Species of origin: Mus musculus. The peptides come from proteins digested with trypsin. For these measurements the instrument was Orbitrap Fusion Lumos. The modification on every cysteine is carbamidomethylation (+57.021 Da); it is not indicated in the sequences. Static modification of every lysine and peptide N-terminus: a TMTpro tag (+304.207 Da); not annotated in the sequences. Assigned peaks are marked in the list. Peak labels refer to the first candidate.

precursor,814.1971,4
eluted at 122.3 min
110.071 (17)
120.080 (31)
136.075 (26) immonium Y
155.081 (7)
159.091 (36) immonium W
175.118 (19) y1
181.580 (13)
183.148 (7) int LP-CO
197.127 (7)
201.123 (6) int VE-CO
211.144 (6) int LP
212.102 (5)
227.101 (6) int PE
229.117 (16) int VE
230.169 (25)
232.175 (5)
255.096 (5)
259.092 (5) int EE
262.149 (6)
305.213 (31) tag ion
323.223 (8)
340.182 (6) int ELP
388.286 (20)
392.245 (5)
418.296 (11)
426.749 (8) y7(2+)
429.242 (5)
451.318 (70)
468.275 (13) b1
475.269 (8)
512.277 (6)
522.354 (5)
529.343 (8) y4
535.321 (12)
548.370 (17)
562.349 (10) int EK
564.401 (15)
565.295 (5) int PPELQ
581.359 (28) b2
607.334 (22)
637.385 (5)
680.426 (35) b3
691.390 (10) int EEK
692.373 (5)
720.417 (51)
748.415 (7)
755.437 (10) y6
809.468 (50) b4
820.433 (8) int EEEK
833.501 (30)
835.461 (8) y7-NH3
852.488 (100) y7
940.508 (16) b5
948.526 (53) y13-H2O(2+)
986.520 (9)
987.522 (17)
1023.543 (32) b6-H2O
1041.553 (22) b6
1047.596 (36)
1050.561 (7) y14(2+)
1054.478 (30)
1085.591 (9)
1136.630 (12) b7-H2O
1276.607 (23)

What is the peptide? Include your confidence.
YIVEMTIWEEEKELPPELQIR (confident, 99%)

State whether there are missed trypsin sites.
It contains 1, located after K12.

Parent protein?
E3 ubiquitin-protein ligase UBR1 (Ubr1, O70481), residues 200 to 220.